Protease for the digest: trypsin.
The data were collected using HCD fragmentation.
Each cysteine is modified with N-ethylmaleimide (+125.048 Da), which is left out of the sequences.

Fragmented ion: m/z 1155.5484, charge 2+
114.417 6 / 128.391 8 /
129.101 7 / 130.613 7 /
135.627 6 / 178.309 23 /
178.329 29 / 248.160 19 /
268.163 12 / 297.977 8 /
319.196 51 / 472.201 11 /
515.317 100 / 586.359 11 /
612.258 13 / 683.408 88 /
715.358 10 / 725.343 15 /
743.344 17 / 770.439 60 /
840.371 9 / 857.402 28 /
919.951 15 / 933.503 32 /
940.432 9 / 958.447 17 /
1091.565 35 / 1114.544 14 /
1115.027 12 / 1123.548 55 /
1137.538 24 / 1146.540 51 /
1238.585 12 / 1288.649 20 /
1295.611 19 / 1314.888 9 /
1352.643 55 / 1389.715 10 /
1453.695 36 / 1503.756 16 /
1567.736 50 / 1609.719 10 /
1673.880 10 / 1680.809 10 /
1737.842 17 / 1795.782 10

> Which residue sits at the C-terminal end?
Lysine, written K.

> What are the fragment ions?
y1-H2O at 129.101, y2 at 248.160, internal-APV at 268.163, y3 at 319.196, b5 at 472.201, y5 at 515.317, y6 at 586.359, b7-H2O at 612.258, y7 at 683.408, a8 at 715.358, b8-H2O at 725.343, b8 at 743.344, y8 at 770.439, b9-NH3 at 840.371, b9 at 857.402, y19++ at 919.951, y9 at 933.503, b10-H2O at 940.432, b10 at 958.447, y11 at 1091.565, p-CH4SO++ at 1123.548, p-H2O++ at 1146.540, y12 at 1238.585, y14-CH4SO at 1288.649, y13 at 1295.611, y14 at 1352.643, y15 at 1453.695, y16 at 1567.736, y17 at 1680.809, y18 at 1737.842, b19 at 1795.782

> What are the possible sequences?
IGEGDTGLNTGGM(ox)GTYSPAPVATK
Assignment confidence: 0.99

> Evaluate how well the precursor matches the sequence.
With a calculated m/z of 1155.5495, the error comes to -1.0 ppm.